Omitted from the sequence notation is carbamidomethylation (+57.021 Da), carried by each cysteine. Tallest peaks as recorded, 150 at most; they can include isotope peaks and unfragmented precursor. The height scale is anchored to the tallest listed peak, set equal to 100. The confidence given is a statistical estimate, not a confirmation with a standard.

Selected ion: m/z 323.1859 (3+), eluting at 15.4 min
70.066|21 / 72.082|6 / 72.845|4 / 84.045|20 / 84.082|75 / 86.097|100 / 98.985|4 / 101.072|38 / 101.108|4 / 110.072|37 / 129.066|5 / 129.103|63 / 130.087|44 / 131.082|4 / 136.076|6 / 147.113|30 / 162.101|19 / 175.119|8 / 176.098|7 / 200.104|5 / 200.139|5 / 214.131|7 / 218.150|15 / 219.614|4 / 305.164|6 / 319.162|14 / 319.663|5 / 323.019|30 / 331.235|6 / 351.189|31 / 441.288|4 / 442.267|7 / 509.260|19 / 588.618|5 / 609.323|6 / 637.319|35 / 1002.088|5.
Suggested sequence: RGHSAQIAK
ID confidence: 0.99
Formula: C40H70N16O12 | Precursor error: -0.0 ppm | Explained intensity: 82% | Backbone bonds with an ion: 7 of 8 | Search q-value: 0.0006 | Neutral mass: 966.536 Da
Ions assigned: 147.113 [y1], 218.150 [y2], 331.235 [y3], 214.131 [b2], 351.189 [b3], 176.098 [b3(2+)], 219.614 [b4(2+)], 509.260 [b5], 637.319 [b6], 319.162 [b6(2+)], 129.103 [y1-18], 130.087 [y1-17], 200.139 [y2-18], 442.267 [y4-17], 609.323 [a6], 200.104 [internal AQ], 84.045 [imm(Q-17)], 84.082 [imm(K-17)], 86.097 [imm(L/I)], 101.072 [imm(Q)], 101.108 [imm(K)], 110.072 [imm(H)], 319.663 [b6(2+) 13C]

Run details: This sample is of Mus musculus origin. Sample details: material: whole brain lysate immunoprecipitate; treatment: anti-Gαo IP, GDP; dose: 100 µM nucleotide; extract: gel plug in-gel tryptic digest. The sample was digested using trypsin. Instrument of acquisition: Q Exactive Plus.